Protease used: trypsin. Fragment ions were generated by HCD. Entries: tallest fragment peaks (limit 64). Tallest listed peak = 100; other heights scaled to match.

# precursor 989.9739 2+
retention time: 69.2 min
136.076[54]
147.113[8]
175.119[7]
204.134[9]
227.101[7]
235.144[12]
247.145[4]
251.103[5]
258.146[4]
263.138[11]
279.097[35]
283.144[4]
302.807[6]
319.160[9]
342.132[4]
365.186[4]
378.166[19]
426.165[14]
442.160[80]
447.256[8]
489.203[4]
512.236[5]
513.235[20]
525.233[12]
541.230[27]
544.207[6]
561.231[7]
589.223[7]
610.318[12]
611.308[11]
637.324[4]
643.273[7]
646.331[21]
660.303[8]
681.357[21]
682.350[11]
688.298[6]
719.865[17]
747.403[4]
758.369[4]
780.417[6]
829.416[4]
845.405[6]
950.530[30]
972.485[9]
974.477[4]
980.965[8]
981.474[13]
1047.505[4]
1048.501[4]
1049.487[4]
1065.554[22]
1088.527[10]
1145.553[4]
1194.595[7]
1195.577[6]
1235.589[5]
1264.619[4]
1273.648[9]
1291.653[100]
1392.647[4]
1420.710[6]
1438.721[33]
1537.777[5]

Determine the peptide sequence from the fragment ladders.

Taking the precursor at m/z 989.9739 with its charge of 2+, we get a neutral mass of 1977.933 Da.

From the C-terminus, the y series, with water plus one proton (19.018) as its origin:
y1 147.113: +128.095 = K
y2 204.134: +57.021 = G
y3 319.160: +115.026 = D
y4 447.256: +128.096 = K
y5 610.318: +163.062 = Y
y6 681.357: +71.039 = A
y7 780.417: +99.060 = V
y9 950.530: +170.113 = maybe A + V, or G + L/I; order not shown
y10 1065.554: +115.024 = perhaps D
y11 1194.595: +129.041 = E
y12 1291.653: +97.058 = P
y13 1438.721: +147.068 = F
y14 1537.777: +99.056 = V
Intact peptide (MH+) less the final y ion: 441.16 = an open gap

Reading the b ions from the N-terminus, with a proton (1.007) as the start:
b2 279.097: +278.090 = maybe D + Y, or F + M, or M + M(+15.99); order not shown
b3 442.160: +163.063 = Y
b4 541.230: +99.070 = V
b5 688.298: +147.068 = F

Partial sequence: {278.090}YVFPE{115.024}{170.113}VAYKDGK.

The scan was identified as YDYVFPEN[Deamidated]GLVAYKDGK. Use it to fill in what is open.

YD accounts for the 278.090 gap (calc. 278.090).
N[Deamidated] accounts for the 115.024 gap (calc. 115.027).
GL accounts for the 170.113 gap (calc. 170.106).
Peptide mass: 1977.936 Da (calculated).

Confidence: high, 99%
Annotation: 147.113 is y1 +K; 204.134 is y2 +G; 319.160 is y3 +D; 447.256 is y4 +K; 610.318 is y5 +Y; 681.357 is y6 +A; 780.417 is y7 +V; 950.530 is y9 +GL; 1065.554 is y10 +N[Deamidated]; 1194.595 is y11 +E; 1291.653 is y12 +P; 646.331 is y12^2; 1438.721 is y13 +F; 719.865 is y13^2; 1537.777 is y14 +V; 279.097 is b2 +YD; 442.160 is b3 +Y; 541.230 is b4 +V; 688.298 is b5 +F; 1273.648 is y12-H2O; 637.324 is y12-H2O^2; 1420.710 is y13-H2O; 251.103 is a2; 513.235 is a4; 660.303 is a5; 980.965 is precursor-H2O^2; 227.101 is int. PE; 235.144 is int. YV-CO; 247.145 is int. VF; 263.138 is int. YV; 342.132 is int. PEN[Deamidated]; 378.166 is int. DYV; 512.236 is int. PEN[Deamidated]GL; 525.233 is int. DYVF; 136.076 is imm(Y); 981.474 is precursor-H2O^2 iso1